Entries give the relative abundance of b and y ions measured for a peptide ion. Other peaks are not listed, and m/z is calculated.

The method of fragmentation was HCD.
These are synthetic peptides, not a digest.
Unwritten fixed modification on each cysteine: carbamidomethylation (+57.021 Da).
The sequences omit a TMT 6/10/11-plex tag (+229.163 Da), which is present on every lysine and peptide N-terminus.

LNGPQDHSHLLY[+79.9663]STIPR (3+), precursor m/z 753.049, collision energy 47
272.172	100 "y2"
175.119	62 "y1"
854.457	58 "b6"
514.319	55 "b3"
457.297	47 "b2"
343.254	43 "b1"
739.430	17 "b5"
385.256	13 "y3"
573.336	13 "y5"
929.449	13 "y7"
539.778	12 "b8++"
496.262	11 "b7++"
1042.533	11 "y8"
608.307	9 "b9++"
816.365	8 "y6"
991.516	6 "b7"
611.371	5 "b4"
1078.548	4 "b8"
1179.592	4 "y9"
590.300	3 "y9++"
664.849	3 "b10++"
521.770	2 "y8++"

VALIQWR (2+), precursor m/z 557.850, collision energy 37
513.360	100 "b3"
626.444	71 "b4"
786.462	64 "y6"
754.502	63 "b5"
175.119	56 "y1"
400.276	39 "b2"
329.239	37 "b1"
715.425	16 "y5"
361.198	11 "y2"
602.341	10 "y4"
489.257	8 "y3"

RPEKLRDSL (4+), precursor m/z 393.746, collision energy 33
193.639	100 "b1++"
593.853	91 "y8++"
480.806	64 "y6++"
132.102	45 "y1"
490.262	41 "y4"
603.346	41 "y5"
361.574	36 "b5+++"
451.950	36 "b7+++"
306.687	27 "b3++"
323.880	27 "b4+++"
219.134	23 "y2"
396.238	23 "y8+++"
413.608	23 "b6+++"
480.961	23 "b8+++"
545.327	23 "y7++"
541.858	9 "b5++"
612.367	9 "b3"

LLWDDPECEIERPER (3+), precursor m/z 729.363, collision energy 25
657.809	100 "y10++"
872.472	43 "b5"
715.322	14 "y11++"
757.445	8 "b4"
279.161	7 "y4++"
1006.485	7 "b14++"
544.761	6 "y8++"
922.418	5 "y14++"
175.119	4 "y1"
343.254	3 "b1"
456.338	3 "b2"
400.225	2 "y6++"
401.214	2 "y3"
865.876	2 "y13++"
893.438	2 "b12++"
1098.567	2 "b7"
642.418	1 "b3"
1629.767	1 "b11"

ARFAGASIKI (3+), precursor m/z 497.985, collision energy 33
489.360	100 "y2"
445.756	35 "b7++"
229.158	27 "b2++"
689.476	25 "y4"
502.298	21 "b8++"
602.444	19 "y3"
402.240	12 "b6++"
817.534	10 "y6"
366.721	9 "b5++"
132.102	8 "y1"
338.211	8 "b4++"
302.692	7 "b3++"
604.377	6 "b3"
890.505	5 "b7"
680.927	4 "b9++"
888.572	4 "y7"
1035.640	4 "y8"
457.308	3 "b2"
803.473	3 "b6"
301.207	2 "b1"
301.726	2 "y3++"